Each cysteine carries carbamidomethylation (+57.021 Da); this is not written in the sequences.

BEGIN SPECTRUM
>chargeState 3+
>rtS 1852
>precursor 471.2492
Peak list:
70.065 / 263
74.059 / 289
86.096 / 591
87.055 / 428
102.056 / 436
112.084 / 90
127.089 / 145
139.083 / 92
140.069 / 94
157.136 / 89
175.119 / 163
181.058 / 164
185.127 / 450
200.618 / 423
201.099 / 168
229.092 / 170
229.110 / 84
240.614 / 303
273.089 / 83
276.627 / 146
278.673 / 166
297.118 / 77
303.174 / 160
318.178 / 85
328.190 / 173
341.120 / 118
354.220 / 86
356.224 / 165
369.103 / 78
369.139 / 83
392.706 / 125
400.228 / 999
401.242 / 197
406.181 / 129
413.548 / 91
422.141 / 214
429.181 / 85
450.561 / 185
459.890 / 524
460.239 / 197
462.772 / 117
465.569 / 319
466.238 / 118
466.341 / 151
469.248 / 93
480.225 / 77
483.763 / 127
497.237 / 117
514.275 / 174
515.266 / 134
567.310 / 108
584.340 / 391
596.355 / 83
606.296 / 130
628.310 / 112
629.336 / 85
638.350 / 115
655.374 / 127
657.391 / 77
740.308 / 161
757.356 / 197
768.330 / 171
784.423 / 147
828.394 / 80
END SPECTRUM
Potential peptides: {"IAK(+43.01)DLAENNPGAR": "medium, 70%", "(+43.01)-IAKDLAENNPGAR": "very low, 10%", "something unlisted": "very low, 20%"}
Same sequence; the site is what is uncertain.
Neutral mass: 1410.726 Da
Fragment ions under the best match:
ion	m/z
y4	400.23
L/I immonium	86.10
b2	185.13
E immonium	102.06
N immonium	87.06
y4(2+)	200.62
b5	584.34
p-NH3(3+)	465.57
P immonium	70.07
y7	757.36
y5	514.28
b6(2+)	328.19
internal NN	229.09
internal NN-CO	201.10
b3	356.22
y1	175.12
y3	303.17
b7	784.42
y8-NH3(2+)	406.18
b6	655.37
b7(2+)	392.71
y5-NH3	497.24
b6-NH3	638.35
y6	628.31
b5-NH3	567.31
a2	157.14
y8	828.39

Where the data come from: Organism of origin: Morus alba. Recorded for this sample: material: suspension culture cells; extract: total protein, phenol extraction, tryptic digest. Digestion protease: trypsin. Spectra from 6550 iFunnel Q-TOF LC/MS, fragmentation method CID.